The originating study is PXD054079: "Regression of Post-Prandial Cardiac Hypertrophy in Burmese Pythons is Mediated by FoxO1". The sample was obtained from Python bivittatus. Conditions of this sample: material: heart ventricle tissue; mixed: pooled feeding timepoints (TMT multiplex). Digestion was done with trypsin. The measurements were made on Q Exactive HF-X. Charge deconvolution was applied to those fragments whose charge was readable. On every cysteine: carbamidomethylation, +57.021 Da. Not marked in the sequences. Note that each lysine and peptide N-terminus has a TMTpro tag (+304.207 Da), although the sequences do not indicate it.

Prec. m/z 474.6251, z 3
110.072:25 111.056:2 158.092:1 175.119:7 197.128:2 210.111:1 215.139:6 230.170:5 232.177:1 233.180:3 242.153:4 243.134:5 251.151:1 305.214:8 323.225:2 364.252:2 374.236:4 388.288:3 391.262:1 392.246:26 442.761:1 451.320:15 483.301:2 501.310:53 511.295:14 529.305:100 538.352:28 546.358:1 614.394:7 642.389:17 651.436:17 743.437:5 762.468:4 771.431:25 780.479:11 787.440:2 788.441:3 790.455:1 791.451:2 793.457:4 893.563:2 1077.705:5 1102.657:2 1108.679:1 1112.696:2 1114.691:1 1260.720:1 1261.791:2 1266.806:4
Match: SHLELSK, 99%
Monoisotopic mass: 1420.8535 Da; Precursor error: -0.0 ppm; Matched intensity: 84%; Cleavages seen: 6 of 6; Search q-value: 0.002; Order not shown by the fragments: none
Peak annotations:
  110.072 immonium H
  215.139 internal LE-CO
  243.134 internal LE
  251.151 internal HL
  305.214 intact tag
  364.252 a1
  392.246 b1
  442.761 b5(2+)
  451.320 y1
  501.310 a2
  511.295 b2-H2O
  529.305 b2
  538.352 y2
  614.394 a3
  642.389 b3
  651.436 y3
  743.437 a4
  762.468 y4-H2O
  771.431 b4
  780.479 y4
  893.563 y5